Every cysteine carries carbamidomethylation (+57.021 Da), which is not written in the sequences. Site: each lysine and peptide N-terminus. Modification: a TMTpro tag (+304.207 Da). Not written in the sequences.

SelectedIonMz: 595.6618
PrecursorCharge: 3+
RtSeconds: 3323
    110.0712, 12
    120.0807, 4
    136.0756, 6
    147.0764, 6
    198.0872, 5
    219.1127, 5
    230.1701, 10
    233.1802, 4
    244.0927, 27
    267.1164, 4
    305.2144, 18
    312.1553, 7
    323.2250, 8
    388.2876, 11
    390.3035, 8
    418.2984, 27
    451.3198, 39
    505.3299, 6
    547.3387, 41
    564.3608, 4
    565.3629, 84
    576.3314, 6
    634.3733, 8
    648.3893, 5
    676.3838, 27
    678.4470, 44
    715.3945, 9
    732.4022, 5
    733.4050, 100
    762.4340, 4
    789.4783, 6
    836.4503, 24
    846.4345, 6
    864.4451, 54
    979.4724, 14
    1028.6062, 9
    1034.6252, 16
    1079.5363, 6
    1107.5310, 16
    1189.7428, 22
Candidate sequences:
1. IEEGMDQINK 0.99
PTMs: only the fixed ones; Formula: C64[13C]14H131N15[15N]4O25S; Precursor error: +0.0 ppm; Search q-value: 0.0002; Observed mass: 1783.964 Da
Labelled peaks:
- 733.4050: b4+
- 565.3629: y2+
- 864.4451: b5+
- 678.4470: y3+
- 547.3387: b2+
- 451.3198: y1+
- 676.3838: b3+
- 418.2984: b1+
- 244.0927: int DQ
- 836.4503: a5+
- 305.2144: cleaved tag
- 1107.5310: b7+
- 979.4724: b6+
- 715.3945: b4-H2O+
- 390.3035: a1+
- 846.4345: b5-H2O+
- 789.4783: y4-NH3+
- 1079.5363: a7+
- 648.3893: a3+

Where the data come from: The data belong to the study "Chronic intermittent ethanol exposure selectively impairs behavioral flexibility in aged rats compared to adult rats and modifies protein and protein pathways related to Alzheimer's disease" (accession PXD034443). The material is from Rattus norvegicus. The sample: material: hippocampus; time: young adult (8 weeks old at start); tmt mix: ethanol gavage and water gavage rats; fraction: 17. The proteins had been digested by trypsin. Run on Q Exactive HF.